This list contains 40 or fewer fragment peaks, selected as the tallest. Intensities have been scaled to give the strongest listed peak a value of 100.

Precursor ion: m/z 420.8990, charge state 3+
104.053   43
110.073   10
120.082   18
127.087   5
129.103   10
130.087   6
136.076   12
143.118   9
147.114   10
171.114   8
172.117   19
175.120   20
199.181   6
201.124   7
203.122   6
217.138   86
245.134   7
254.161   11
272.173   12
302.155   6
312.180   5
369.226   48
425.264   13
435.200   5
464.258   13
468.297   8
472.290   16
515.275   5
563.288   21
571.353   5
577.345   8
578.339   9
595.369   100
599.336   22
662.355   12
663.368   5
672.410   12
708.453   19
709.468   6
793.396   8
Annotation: 104.05 (M immonium), 136.08 (Y immonium), 254.16 (y2-H2O), 272.17 (y2), 369.23 (y3), 468.30 (y4), 563.29 (b5), 599.34 (y5), 662.36 (b6), 793.40 (b7)
Interpretation: KPSSYVMVPRP (confidence 99%)
Mods: none
Elemental formula: C57H93N15O15S
Intensity explained: 30%
Protein match: Large ribosomal subunit protein bL17m (MRPL8, P22353)
Residues: 228-238
Protein's organism: Saccharomyces cerevisiae
Measured neutral mass: 1259.675 Da

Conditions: Species sampled: Saccharomyces cerevisiae. Sample details: material: mitochondria; genotype: wild type; method: Orbitrap Exploris 480, DDA positive mode. The peptides come from proteins digested with trypsin. Frag. method: HCD.